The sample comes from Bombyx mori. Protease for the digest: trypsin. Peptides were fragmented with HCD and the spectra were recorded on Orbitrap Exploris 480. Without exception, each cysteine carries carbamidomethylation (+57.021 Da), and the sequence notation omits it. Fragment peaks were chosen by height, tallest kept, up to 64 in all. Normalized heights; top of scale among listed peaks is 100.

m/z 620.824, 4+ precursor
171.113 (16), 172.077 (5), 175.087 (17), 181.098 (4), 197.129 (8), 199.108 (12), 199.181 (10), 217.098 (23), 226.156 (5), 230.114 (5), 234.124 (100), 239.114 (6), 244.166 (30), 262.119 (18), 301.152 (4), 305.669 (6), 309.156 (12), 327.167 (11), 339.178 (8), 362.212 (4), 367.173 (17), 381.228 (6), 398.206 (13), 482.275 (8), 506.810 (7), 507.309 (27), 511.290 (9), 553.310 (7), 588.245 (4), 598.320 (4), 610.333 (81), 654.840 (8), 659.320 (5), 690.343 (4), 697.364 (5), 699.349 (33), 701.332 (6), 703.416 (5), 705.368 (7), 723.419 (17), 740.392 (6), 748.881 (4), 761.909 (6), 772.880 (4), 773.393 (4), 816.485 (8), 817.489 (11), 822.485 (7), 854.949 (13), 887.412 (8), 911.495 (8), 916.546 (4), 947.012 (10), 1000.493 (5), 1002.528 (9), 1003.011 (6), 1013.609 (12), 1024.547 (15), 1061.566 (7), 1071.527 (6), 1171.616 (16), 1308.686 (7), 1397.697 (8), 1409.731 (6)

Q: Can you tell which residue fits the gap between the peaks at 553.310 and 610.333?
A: The peaks are 57.023 apart, matching glycine (G) with residue mass 57.021.

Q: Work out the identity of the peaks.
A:
- 244.166: y2
- 381.228: y3
- 482.275: y4
- 553.310: y5
- 610.333: y6
- 305.669: y6++
- 723.419: y7
- 362.212: y7++
- 822.485: y8
- 1024.547: y10
- 1171.616: y11
- 1308.686: y12
- 654.840: y12++
- 1409.731: y13
- 705.368: y13++
- 761.909: y14++
- 854.949: y15++
- 911.495: y16++
- 947.012: y17++
- 1061.566: y19++
- 740.392: y20+++
- 262.119: b2
- 659.320: b6
- 226.156: y2-H2O
- 1002.528: y18-NH3++
- 234.124: a2
- 171.113: int(IG)
- 181.098: int(PT-H2O)
- 199.108: int(PT)
- 230.114: int(TQ)
- 239.114: int(TH)
- 301.152: int(TQA)
- 309.156: int(PTQ-H2O)
- 327.167: int(PTQ)
- 367.173: int(GATH)
- 398.206: int(PTQA)
- 511.290: int(PTQAL)

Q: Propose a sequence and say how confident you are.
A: NFPTQALWLTHFSDVIGATHPK
Estimated probability: 99%

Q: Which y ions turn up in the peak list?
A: y2, y3, y4, y5, y6, y7, y8, y10, y11, y12, y13, y14, y15, y16, y17, y19 and y20.